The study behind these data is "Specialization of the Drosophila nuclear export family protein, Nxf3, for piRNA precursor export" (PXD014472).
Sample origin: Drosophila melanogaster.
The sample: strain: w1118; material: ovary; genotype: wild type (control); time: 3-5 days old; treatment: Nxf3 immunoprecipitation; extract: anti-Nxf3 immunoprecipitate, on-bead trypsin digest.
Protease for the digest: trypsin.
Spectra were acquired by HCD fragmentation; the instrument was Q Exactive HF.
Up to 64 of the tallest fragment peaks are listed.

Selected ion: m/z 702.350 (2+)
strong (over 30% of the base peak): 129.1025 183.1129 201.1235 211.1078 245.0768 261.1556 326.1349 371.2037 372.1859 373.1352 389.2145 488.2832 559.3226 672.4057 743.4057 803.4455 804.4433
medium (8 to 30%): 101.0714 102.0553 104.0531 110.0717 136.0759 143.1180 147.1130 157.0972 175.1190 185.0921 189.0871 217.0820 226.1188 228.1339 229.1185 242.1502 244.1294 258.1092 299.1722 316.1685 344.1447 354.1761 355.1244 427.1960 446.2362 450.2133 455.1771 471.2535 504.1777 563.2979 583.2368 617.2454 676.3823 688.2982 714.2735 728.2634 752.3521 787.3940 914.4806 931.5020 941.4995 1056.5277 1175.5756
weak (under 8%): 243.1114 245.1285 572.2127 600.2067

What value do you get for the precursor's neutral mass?
The value is 1402.685 Da, the product of (m/z − 1.00728) and 2.

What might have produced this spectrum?
EVDEQMLAVQNK (99%)

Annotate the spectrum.
| m/z | ion |
|---|---|
| 147.11 | y1 +K |
| 261.16 | y2 +N |
| 389.21 | y3 +Q |
| 488.28 | y4 +V |
| 559.32 | y5 +A |
| 672.41 | y6 +L |
| 803.45 | y7 +M |
| 931.50 | y8 +Q |
| 1175.58 | y10 +DE |
| 229.12 | b2 +EV |
| 344.14 | b3 +D |
| 129.10 | y1-H2O |
| 244.13 | y2-NH3 |
| 371.20 | y3-H2O |
| 372.19 | y3-NH3 |
| 471.25 | y4-NH3 |
| 914.48 | y8-NH3 |
| 211.11 | b2-H2O |
| 326.13 | b3-H2O |
| 455.18 | b4-H2O |
| 583.24 | b5-H2O |
| 714.27 | b6-H2O |
| 102.06 | a1 |
| 201.12 | a2 |
| 228.13 | internal-VQ |
| 243.11 | internal-QN |
| 245.08 | internal-DE |
| 258.11 | internal-EQ |
| 299.17 | internal-AVQ |
| 316.17 | internal-MLA |
| 355.12 | internal-DEQ-H2O |
| 373.14 | internal-DEQ |
| 504.18 | internal-DEQM |
| 101.07 | Imm-Q |
| 104.05 | Imm-M |
Probably co-isolated: SEMDHQILGM(ox)AR/2 at m/z 702.33, with y1 175.12, b2 217.08, y4 450.21, y5 563.30, b5 600.21, y6 676.38, b6 728.26, y7 804.44, y8 941.50, y9 1056.53